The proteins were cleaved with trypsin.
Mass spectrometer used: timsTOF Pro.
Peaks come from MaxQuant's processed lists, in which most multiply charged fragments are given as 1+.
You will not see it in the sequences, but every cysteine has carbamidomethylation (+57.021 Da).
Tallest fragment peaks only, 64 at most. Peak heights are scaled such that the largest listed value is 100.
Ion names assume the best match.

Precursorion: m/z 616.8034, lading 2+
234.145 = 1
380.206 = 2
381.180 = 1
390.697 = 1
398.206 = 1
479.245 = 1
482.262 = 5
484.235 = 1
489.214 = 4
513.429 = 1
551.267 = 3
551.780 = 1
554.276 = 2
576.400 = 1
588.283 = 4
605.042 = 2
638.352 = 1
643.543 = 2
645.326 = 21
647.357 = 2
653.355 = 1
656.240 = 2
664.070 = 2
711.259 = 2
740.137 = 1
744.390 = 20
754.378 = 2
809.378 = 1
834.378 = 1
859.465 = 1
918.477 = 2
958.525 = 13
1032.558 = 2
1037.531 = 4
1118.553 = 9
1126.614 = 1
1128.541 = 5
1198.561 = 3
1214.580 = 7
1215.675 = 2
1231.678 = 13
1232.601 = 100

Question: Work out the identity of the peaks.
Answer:
y2: 234.145
y4: 482.262
y5: 645.326
y6: 744.390
y7: 958.525
y8: 1118.553
b3: 489.214
b4: 588.283
y8-17(2+): 551.267
b6-18: 834.378
precursor: 1232.601

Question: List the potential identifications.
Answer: NCK[hydroxyisobutyryl]VYTFSK
Est. probability: 90%
Other contenders: none